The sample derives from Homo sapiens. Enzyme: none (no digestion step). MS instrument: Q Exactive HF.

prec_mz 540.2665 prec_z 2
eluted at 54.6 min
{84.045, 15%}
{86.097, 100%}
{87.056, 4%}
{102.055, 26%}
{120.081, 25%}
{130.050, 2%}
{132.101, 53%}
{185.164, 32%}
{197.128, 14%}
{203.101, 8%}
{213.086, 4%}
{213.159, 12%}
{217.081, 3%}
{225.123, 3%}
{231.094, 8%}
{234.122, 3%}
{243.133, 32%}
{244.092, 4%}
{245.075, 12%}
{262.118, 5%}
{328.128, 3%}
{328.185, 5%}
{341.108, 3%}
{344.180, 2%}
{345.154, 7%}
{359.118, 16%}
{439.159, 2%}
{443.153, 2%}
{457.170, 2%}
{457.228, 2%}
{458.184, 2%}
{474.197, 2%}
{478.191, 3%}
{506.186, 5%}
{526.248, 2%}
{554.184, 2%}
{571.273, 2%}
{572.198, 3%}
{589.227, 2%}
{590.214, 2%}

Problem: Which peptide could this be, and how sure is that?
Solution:
  LVDENFTEL | 98%

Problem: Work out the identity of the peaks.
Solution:
m/z 86.097: imm(L/I)
m/z 132.101: y1
m/z 243.133: y2-H2O
m/z 185.164: a2
m/z 102.055: imm(E)
m/z 120.081: imm(F)
m/z 359.118: int(DEN)
m/z 84.045: imm(E-H2O)
m/z 245.075: int(DE)
m/z 213.159: b2
m/z 506.186: int(DENF)
m/z 262.118: int(NF)
m/z 328.185: b3
m/z 87.056: imm(N)
m/z 244.092: int(EN)
m/z 341.108: int(DEN-H2O)
m/z 234.122: int(NF-CO)
m/z 217.081: int(DE-CO)
m/z 457.228: b4
m/z 571.273: b5
m/z 458.184: int(VDEN)
m/z 344.180: y3-H2O

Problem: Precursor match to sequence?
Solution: That is an error of +0.2 ppm, since the calculated m/z is 540.2664.

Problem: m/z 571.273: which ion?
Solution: The peak at m/z 571.273 is b5: the first 5 residues (LVDEN), charge 1+.